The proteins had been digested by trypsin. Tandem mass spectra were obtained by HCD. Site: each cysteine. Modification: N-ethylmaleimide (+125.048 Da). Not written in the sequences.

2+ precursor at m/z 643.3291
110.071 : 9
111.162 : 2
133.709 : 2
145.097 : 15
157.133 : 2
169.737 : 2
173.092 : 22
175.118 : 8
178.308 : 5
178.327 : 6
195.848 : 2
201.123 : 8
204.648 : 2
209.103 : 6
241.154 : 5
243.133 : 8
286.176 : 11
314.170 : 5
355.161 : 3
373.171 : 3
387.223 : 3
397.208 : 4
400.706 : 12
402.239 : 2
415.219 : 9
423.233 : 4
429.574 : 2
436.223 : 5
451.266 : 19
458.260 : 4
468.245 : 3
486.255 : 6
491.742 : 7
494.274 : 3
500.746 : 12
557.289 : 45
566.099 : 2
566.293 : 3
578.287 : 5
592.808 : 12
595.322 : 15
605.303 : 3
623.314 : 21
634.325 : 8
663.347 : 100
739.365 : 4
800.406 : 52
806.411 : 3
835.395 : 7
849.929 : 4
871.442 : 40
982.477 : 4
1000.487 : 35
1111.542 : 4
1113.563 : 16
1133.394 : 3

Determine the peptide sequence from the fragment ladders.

For precursor m/z 643.3291 and charge 2+: neutral mass 1284.644 Da.

Beginning at water plus a proton (19.018), read the y ions from the C-terminus:
y1 175.118: +156.100 = R
y3 451.266: +276.148 = tentatively L/I + Y, order unknown
y4 566.293: +115.027 = D
y5 663.347: +97.054 = P
y6 800.406: +137.059 = H
y7 871.442: +71.036 = A
y8 1000.487: +129.045 = E
y9 1113.563: +113.076 = L/I
What is left from the last y ion to MH+: 172.09 = tentatively A + T, order unknown

b fragments, read from the N-terminus, starting with one proton (1.007):
b2 173.092: +172.085 = tentatively A + T, order unknown
b3 286.176: +113.084 = L/I
b4 415.219: +129.043 = E
b5 486.255: +71.036 = A
b6 623.314: +137.059 = H
b8 835.395: +212.081 = tentatively D + P, order unknown
b10 1111.542: +276.147 = tentatively L/I + Y, order unknown
Delta (MH+ - H2O - last b): 156.10 = R

Putting the steps together: (172.085 Da)LEAHPD(276.147 Da)R. This is not a full sequence. Read L as L or I.

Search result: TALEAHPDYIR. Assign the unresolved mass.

Gap 172.085 -> TA (172.085)
Gap 276.147 -> YI (276.147)
Whole peptide: calculated 1284.646 Da, measured 1284.644.

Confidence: 99%
Fragment matches: 110.071 [immonium H] | 145.097 [a2+] | 173.092 [b2+] | 175.118 [y1+] | 209.103 [int. AH] | 243.133 [int. LE] | 286.176 [b3+] | 314.170 [int. ALE] | 387.223 [a4+] | 397.208 [b4-H2O+] | 400.706 [y6++] | 415.219 [b4+] | 436.223 [y7++] | 451.266 [y3+] | 458.260 [a5+] | 468.245 [b5-H2O+] | 486.255 [b5+] | 491.742 [y8-H2O++] | 500.746 [y8++] | 557.289 [y9++] | 566.293 [y4+] | 592.808 [y10++] | 595.322 [a6+] | 605.303 [b6-H2O+] | 623.314 [b6+] | 634.325 [precursor-H2O++] | 663.347 [y5+] | 800.406 [y6+] | 835.395 [b8+] | 871.442 [y7+] | 982.477 [y8-H2O+] | 1000.487 [y8+] | 1111.542 [b10+] | 1113.563 [y9+]